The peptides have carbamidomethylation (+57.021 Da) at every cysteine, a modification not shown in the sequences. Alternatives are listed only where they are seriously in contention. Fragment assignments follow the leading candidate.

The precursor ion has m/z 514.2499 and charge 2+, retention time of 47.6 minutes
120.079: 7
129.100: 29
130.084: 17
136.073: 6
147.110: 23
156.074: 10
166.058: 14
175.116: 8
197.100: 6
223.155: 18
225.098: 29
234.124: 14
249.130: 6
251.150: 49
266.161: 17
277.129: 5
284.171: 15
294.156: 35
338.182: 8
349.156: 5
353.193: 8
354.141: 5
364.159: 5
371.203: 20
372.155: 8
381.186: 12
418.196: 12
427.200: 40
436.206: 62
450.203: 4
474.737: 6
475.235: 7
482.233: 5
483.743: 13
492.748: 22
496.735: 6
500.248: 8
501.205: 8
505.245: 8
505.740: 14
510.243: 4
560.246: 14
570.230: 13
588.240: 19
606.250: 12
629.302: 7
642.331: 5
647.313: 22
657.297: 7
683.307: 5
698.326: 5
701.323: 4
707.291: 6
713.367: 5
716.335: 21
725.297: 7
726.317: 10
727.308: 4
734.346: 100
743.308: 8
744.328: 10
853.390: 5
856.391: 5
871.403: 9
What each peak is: y(1)+ (147.110), y(2)+ (284.171), y(3)+ (371.203), y(4)+ (500.248), y(5)+ (647.313), y(6)+ (734.346), y(7)+ (871.403), y(7)++ (436.206), b(2)+ (294.156), b(3)+ (381.186), b(5)+ (657.297), b(6)+ (744.328), y(1)-NH3+ (130.084), y(4)-H2O+ (482.233), y(5)-H2O+ (629.302), y(6)-H2O+ (716.335), y(7)-H2O+ (853.390), y(7)-H2O++ (427.200), b(4)-H2O+ (510.243), b(6)-H2O+ (726.317), a(1)+ (129.100), a(2)+ (266.161), a(3)+ (353.193), parent-H2O++ (505.245), parent-NH3++ (505.740), int. HS (225.098), int. ESH (354.141), int. HSFE (501.205), immonium F (120.079)
ID: (carb)-LHSFESHK - 99%
Modified residues: carbamylation on the N-terminus
Formula: C45H66N14O14
Calculated monoisotopic mass: 1026.4883 Da
Matched intensity: 62%
Bond coverage: 7 of 7
Protein: Histone-binding protein RBBP4 (RBBP4, Q09028)
Location: 310-317

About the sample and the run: The sample analysed here came from Homo sapiens. Recorded for this sample: run type: fraction series; strain: HEK293; material: cells; dose: 250 µg peptide; fraction: 06. Peptides were produced with trypsin as the protease. Fragmentation used: HCD.